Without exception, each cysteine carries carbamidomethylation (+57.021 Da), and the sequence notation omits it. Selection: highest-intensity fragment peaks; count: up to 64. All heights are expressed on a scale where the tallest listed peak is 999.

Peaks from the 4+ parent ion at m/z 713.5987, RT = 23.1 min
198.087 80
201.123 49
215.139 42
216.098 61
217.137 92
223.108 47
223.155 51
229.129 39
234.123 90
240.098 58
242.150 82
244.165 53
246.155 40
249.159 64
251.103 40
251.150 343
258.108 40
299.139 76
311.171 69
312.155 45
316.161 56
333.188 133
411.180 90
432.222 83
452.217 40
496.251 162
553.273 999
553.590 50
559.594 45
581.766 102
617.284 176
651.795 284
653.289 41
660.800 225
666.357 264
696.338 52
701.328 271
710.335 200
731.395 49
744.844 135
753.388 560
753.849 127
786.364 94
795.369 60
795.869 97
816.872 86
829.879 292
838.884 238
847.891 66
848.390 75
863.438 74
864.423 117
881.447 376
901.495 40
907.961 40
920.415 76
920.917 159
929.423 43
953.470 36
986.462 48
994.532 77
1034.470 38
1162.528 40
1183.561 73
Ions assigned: 246.155 y2 +AR; 333.188 y3 +S; 496.251 y4 +Y; 553.273 y5 +G; 666.357 y6 +L; 753.388 y7 +S; 881.447 y8 +Q; 994.532 y9 +L; 251.150 b2 +LH; 411.180 b3 +C; 452.217 b7++; 1034.470 b8 +M; 1162.528 b9 +Q; 581.766 b9++; 617.284 b10++ +A; 660.800 b11++ +S; 710.335 b12++ +V; 753.849 b13++ +S; 847.891 b15++ +TS; 929.423 b16++ +Y; 229.129 y2-NH3; 316.161 y3-NH3; 863.438 y8-H2O; 864.423 y8-NH3; 432.222 y8-H2O++; 651.795 b11-H2O++; 701.328 b12-H2O++; 744.844 b13-H2O++; 795.369 b14-H2O++; 838.884 b15-H2O++; 920.415 b16-H2O++; 223.155 a2; 198.087 int QS-H2O; 201.123 int SL; 216.098 int QS; 223.108 int SY-CO; 242.150 int LQ; 251.103 int SY; 795.869 b14-H2O++ iso1; 848.390 b15++ iso1; 920.917 b16-H2O++ iso1
Top hit: LHCLQNHMQASVSTSYLQSLGYSAR, probability 99%
Formula: C121H191N37O39S2
Theoretical neutral mass: 2850.3541 Da
Share of listed intensity explained: 80%
Bond coverage: 18 of 24
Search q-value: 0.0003
Neutral mass: 2850.366 Da
Order not shown by the fragments: L1-H2, L4-H7, T14-S15, A24-R25

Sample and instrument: The peptides result from digestion with trypsin. Instrument and fragmentation method: Q Exactive, HCD.